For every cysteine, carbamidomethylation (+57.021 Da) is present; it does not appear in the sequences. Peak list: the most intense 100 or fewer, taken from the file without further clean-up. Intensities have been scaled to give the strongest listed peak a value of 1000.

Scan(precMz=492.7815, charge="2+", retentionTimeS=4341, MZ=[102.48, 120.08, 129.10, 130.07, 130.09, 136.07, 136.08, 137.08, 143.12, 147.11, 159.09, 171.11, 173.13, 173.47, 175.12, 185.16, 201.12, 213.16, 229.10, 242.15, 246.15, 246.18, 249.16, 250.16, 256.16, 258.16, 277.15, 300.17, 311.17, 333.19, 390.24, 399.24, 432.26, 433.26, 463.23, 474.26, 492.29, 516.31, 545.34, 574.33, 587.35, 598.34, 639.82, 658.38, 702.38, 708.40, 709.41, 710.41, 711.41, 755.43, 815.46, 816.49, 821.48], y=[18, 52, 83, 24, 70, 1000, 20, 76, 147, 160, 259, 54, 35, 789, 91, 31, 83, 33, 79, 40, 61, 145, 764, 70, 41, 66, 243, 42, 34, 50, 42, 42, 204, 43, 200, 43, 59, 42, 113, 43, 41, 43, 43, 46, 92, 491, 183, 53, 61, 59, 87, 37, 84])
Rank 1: YIYLWVK
Assignment confidence: 0.99
Modifications: none | Chemical formula: C52H73N9O10 | Explained intensity: 64% | Source protein: MABP domain-containing protein (ROHU_029279, A0A498M030) | Measured neutral mass: 983.548 Da
Peaks accounted for:
y1-H2O: 129.10
y1-NH3: 130.09
imm(Y): 136.07
imm(Y) iso1: 137.08
y1: 147.11
imm(W): 159.09
y2: 246.18
a2: 249.16
a2 iso1: 250.16
b2: 277.15
int. LW: 300.17
int. IYL: 390.24
int. LWV: 399.24
y3: 432.26
y3 iso1: 433.26
int. YLW: 463.23
y4: 545.34
y5: 708.40
y5 iso1: 709.41
y5 iso2: 710.41
y6: 821.48

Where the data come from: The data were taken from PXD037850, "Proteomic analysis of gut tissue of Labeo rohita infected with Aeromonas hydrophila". Sample origin: Labeo rohita. Sample conditions: material: intestine tissue; treatment: vehicle (PBS injection); time: 48 hours post infection. Digestion enzyme: trypsin. The fragmentation method was HCD, and the measurements were made on Orbitrap Fusion.